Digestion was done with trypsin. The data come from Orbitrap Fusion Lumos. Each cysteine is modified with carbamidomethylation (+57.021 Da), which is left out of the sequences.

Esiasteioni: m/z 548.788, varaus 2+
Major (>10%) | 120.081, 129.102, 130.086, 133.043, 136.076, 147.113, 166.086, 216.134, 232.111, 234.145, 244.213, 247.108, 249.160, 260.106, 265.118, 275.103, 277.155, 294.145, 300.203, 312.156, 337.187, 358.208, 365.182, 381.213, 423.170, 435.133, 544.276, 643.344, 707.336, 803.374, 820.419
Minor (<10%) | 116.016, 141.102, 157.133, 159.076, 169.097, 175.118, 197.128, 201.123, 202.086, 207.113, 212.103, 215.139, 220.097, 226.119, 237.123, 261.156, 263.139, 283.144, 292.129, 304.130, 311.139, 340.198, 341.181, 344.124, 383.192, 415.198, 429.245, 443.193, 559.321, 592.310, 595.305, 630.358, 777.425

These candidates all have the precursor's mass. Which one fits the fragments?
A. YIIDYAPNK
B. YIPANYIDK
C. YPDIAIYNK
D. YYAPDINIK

YIIDYAPNK (A). Counting the matched b and y ions gives 8 for A, 3 for B, 2 for C and 1 for D.

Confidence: confident
Identified fragments:
- 147.113: y1+
- 261.156: y2+
- 358.208: y3+
- 429.245: y4+
- 592.310: y5+
- 707.336: y6+
- 820.419: y7+
- 277.155: b2+
- 129.102: y1-H2O+
- 130.086: y1-NH3+
- 340.198: y3-H2O+
- 341.181: y3-NH3+
- 249.160: a2+
- 136.076: Y immonium
Looks chimeric with: EYCVYFSK, 2+, precursor 548.24. Ions: y2+ 234.145, y3+ 381.213, y4+ 544.276, y5+ 643.344, y6+ 803.374